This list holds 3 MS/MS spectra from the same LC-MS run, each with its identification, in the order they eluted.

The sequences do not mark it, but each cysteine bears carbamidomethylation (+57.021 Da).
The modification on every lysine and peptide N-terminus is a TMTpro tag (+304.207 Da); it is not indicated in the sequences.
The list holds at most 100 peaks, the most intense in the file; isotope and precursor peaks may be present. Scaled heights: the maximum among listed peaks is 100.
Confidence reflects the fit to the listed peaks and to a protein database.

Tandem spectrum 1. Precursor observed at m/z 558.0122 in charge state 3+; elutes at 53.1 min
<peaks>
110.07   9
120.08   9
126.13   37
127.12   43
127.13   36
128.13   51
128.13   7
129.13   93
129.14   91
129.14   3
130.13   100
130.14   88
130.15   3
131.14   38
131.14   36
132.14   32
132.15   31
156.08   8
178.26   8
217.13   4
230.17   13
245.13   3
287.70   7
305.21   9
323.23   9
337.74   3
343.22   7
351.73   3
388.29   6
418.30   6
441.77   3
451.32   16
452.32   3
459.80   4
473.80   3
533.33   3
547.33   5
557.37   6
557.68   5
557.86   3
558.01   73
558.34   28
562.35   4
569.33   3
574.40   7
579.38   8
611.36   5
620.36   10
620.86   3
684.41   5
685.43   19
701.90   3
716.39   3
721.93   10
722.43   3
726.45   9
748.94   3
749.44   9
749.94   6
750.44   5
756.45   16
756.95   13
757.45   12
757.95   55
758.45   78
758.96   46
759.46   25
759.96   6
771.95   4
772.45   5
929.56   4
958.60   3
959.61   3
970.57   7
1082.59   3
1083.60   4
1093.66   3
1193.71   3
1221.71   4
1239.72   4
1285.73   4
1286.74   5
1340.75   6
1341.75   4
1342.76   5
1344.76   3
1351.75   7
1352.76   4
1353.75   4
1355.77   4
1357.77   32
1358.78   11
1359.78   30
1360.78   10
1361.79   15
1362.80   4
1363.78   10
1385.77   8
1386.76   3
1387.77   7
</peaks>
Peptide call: LRQPFFQK
Match confidence: high
Modifications: only the fixed ones
Chemical formula: C67[13C]14H128N16[15N]4O17
Bond coverage: 6 of 7
Ions assigned: reporter ion = 130.13; reporter ion = 129.13; reporter ion = 129.14; reporter ion = 130.14; prec 3+ = 558.01; reporter ion = 128.13; reporter ion = 127.12; reporter ion = 131.14; reporter ion = 126.13; reporter ion = 131.14; reporter ion = 127.13; reporter ion = 132.14; reporter ion = 132.15; prec 3+ isotope = 558.34; b3-NH3 = 685.43; y1 = 451.32; y3 = 726.45; imm F = 120.08; cleaved tag = 305.21; y2 = 579.38; y5 = 970.57; reporter ion = 128.13; b3-NH3 2+ = 343.22; b2 = 574.40; b2 2+ = 287.70; b1 = 418.30; b6 2+ = 547.33; b7 2+ = 611.36; b5-NH3 = 929.56; b7 = 1221.71; y2-NH3 = 562.35; a7 = 1193.71; b5 2+ = 473.80; reporter ion = 129.14; reporter ion = 130.15; b6 = 1093.66; b3 2+ = 351.73; y1 isotope = 452.32

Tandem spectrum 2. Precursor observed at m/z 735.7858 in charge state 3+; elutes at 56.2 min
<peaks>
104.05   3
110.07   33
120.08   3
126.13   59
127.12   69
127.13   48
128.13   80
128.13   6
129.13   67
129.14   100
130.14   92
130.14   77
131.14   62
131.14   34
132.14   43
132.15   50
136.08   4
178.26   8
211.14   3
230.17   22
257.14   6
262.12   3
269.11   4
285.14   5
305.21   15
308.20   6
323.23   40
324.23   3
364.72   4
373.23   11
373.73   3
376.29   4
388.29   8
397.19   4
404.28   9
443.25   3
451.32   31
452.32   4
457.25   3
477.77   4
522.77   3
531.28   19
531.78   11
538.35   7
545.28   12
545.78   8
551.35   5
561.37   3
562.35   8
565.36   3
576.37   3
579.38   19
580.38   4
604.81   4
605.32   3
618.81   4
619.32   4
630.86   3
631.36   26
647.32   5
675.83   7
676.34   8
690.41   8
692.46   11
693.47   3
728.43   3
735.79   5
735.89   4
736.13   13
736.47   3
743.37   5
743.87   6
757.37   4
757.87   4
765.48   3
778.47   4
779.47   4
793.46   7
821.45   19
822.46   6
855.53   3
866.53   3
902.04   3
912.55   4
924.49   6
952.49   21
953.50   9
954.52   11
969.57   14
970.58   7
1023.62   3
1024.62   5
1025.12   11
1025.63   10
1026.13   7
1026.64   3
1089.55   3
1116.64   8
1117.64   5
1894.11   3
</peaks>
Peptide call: VFIDKQTNLSK
Match confidence: fairly high
Modifications: only the fixed ones
Chemical formula: C82[13C]21H172N18[15N]6O27
Bond coverage: 7 of 10
Ions assigned: reporter ion = 129.14; reporter ion = 130.14; reporter ion = 128.13; reporter ion = 130.14; reporter ion = 127.12; reporter ion = 129.13; reporter ion = 131.14; reporter ion = 126.13; reporter ion = 132.15; reporter ion = 127.13; reporter ion = 132.14; reporter ion = 131.14; y1 = 451.32; cleaved tag = 305.21; b1 = 404.28; y2 = 538.35; reporter ion = 128.13; b2 = 551.35; b4 = 779.47; y1 isotope = 452.32; a1 = 376.29; imm F = 120.08; y5 = 866.53; y4 = 765.48
Probably mixed in: ALSNMMHFGGYIQK, 3+, precursor 735.73. Ions: b3 = 576.37; y2 = 579.38; b4 = 690.41; y3 = 692.46; b5 = 821.45; y4 = 855.53; y5 = 912.55; b6 = 952.49; y6 = 969.57; b7 = 1089.55; y7 = 1116.64

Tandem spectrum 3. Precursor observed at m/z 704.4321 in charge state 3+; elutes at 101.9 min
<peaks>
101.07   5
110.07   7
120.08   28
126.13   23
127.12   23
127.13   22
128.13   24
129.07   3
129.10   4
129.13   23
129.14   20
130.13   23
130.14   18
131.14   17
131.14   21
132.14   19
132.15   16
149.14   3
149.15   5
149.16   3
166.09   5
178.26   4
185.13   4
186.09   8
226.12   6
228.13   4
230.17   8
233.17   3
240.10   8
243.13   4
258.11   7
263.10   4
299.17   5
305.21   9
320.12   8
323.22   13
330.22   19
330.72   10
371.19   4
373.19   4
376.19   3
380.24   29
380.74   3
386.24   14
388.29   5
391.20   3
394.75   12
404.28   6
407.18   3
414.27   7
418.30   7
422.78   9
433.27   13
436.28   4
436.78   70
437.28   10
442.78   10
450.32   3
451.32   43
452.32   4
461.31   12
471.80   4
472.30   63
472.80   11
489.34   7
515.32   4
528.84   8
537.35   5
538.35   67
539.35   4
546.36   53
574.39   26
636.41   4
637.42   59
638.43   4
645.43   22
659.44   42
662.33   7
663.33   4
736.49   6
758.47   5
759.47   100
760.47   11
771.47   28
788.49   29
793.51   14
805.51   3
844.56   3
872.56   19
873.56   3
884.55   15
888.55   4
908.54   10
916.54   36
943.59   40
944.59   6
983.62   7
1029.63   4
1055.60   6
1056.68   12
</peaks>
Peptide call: GVIANIALFDGVVSK
Match confidence: high
Modifications: only the fixed ones
Chemical formula: C85[13C]14H165N19[15N]4O26
Bond coverage: 13 of 14
Ions assigned: b5 = 759.47; y2 = 538.35; y3 = 637.42; y1 = 451.32; b7 = 943.59; imm F = 120.08; b3 = 574.39; reporter ion = 128.13; reporter ion = 127.12; reporter ion = 129.13; reporter ion = 126.13; reporter ion = 130.13; b4 = 645.43; reporter ion = 127.13; reporter ion = 131.14; reporter ion = 129.14; b6 = 872.56; reporter ion = 132.14; reporter ion = 130.14; reporter ion = 131.14; reporter ion = 132.15; y5 = 793.51; b8 = 1056.68; b2 = 461.31; b5 isotope = 760.47; y6 = 908.54; cleaved tag = 305.21; int FDG = 320.12; b7 isotope = 944.59; y7 = 1055.60; y4 = 736.49; int IAN = 299.17; y3 isotope = 638.43; int DGVV = 371.19; y1 isotope = 452.32; y2 isotope = 539.35; b6 isotope = 873.56; int LFD = 376.19; a6 = 844.56

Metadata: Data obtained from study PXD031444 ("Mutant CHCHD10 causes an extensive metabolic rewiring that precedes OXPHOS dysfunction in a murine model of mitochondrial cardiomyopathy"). The sample comes from Mus musculus. Experimental condition: material: heart. Digest: trypsin. MS2 spectra: HCD, acquired on Orbitrap Fusion Lumos.